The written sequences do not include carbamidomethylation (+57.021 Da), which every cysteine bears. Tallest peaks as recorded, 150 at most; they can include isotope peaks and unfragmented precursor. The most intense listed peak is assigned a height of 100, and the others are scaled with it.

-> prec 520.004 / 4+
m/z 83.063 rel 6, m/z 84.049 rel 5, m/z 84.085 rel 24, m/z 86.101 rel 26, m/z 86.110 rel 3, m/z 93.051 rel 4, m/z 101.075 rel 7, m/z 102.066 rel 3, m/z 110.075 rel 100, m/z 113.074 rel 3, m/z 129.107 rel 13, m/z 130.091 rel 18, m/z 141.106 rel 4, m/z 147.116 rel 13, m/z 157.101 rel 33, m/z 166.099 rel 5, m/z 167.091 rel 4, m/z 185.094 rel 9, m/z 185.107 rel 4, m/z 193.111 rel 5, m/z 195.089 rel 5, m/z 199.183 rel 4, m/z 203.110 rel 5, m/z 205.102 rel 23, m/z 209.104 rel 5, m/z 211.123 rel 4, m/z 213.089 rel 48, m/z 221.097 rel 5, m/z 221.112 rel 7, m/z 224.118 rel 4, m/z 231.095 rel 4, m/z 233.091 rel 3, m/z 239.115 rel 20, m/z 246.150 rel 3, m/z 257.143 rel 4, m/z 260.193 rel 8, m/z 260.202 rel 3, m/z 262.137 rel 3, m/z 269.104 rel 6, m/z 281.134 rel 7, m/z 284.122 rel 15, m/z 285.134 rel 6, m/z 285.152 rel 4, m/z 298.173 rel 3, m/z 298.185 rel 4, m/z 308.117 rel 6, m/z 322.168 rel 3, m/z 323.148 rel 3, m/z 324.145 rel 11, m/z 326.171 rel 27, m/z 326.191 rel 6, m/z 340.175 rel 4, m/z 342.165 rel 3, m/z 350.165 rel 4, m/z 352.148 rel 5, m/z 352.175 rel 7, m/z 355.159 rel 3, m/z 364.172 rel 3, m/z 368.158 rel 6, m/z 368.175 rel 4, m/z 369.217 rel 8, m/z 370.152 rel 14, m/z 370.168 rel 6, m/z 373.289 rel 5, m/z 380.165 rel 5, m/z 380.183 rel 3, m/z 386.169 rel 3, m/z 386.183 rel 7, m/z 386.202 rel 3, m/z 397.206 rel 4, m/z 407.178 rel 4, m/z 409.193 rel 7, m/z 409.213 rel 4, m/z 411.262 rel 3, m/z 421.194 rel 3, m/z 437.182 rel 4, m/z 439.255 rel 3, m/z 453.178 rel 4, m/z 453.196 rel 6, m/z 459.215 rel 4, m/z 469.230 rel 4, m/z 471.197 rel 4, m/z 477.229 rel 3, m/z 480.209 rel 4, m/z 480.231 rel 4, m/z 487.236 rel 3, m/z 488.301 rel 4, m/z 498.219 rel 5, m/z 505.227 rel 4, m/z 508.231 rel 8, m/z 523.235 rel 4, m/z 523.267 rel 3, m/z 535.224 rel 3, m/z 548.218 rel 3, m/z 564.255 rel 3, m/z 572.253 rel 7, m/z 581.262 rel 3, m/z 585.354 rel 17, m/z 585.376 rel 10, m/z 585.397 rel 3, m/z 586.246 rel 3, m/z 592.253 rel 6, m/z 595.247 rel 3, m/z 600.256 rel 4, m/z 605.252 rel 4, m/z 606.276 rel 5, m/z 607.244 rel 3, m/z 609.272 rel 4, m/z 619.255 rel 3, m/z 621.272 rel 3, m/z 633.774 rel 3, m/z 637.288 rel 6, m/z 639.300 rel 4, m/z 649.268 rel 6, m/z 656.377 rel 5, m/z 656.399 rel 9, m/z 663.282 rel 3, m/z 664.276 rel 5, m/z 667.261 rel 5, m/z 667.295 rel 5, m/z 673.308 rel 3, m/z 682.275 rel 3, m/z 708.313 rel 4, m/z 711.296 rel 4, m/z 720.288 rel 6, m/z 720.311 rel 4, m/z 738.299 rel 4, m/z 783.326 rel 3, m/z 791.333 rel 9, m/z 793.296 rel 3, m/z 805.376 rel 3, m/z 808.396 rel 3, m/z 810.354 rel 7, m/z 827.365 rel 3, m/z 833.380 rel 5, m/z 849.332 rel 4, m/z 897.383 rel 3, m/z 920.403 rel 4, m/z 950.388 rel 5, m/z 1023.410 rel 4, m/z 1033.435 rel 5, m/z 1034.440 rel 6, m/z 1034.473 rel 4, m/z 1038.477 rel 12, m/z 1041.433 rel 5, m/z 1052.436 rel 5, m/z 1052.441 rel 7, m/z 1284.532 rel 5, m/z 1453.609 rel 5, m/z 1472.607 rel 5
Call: TMHTFHTEGAGGGHAPDIIK
Conf.: 0.90
Formula: C90H137N27O28S
Monoisotopic mass: 2075.9847 Da
Matched intensity: 12%
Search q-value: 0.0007
Protein: Urease subunit beta (ureB, P69996)
Neutral mass: 2075.987 Da
Residues the ladder does not order: T1-M2, H6-G13, D17-I18, I19-K20
Explained peaks: 205.102 -> a2, 233.091 -> b2, 260.193 -> y2, 352.148 -> b3-H2O, 370.152 -> b3, 453.196 -> b4-H2O, 471.197 -> b4, 487.236 -> y15 3+, 488.301 -> y4, 498.219 -> b15 3+, 585.354 -> y5, 600.256 -> b5-H2O, 605.252 -> b12-H2O 2+, 633.774 -> b13-H2O 2+, 656.399 -> y6, 711.296 -> b14 2+, 1284.532 -> b13

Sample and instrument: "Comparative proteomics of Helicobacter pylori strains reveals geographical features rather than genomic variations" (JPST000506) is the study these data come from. Sample conditions: organism: Helicobacter pylori. The digesting enzyme was trypsin.